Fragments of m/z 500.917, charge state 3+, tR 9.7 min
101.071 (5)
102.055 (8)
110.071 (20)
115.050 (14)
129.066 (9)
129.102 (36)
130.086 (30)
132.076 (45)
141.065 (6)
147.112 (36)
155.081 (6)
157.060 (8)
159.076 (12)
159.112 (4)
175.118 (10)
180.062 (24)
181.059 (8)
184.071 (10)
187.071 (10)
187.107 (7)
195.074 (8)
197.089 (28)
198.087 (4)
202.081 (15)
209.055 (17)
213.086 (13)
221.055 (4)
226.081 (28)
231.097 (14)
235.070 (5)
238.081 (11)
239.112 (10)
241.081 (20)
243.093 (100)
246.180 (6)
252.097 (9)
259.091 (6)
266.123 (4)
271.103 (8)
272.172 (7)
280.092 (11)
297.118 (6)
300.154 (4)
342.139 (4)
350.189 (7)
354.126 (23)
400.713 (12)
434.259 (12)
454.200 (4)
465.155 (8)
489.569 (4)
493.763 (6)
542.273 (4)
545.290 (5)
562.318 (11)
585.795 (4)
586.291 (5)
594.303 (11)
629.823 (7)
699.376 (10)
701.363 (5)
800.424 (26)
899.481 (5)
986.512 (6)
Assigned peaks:
- y1, 147.112
- y2, 246.180
- y4, 434.259
- y5, 562.318
- y6, 699.376
- y6(2+), 350.189
- y7, 800.424
- y7(2+), 400.713
- y8, 899.481
- y9, 986.512
- y9(2+), 493.763
- y11(2+), 594.303
- y12(2+), 629.823
- y1-H2O, 129.102
- y1-NH3, 130.086
- y5-NH3, 545.290
- y10-NH3(2+), 542.273
- y11-NH3(2+), 585.795
- b2-NH3, 226.081
- b3-NH3, 297.118
- int(THQS), 454.200
- Imm-Q, 101.071
- Imm-H, 110.071
Candidate: NQASNSVTHQSTVK (almost certain)
Modifications: none
Elemental formula: C60H101N21O24
Cleavages seen: 10 of 13
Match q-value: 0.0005
Measured neutral mass: 1499.729 Da
Order taken from the database: N1-Q2, S4-N5, S11-T12

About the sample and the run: Proteolysis: trypsin. The peptide ions were fragmented by HCD; the mass spectrometer was Q Exactive.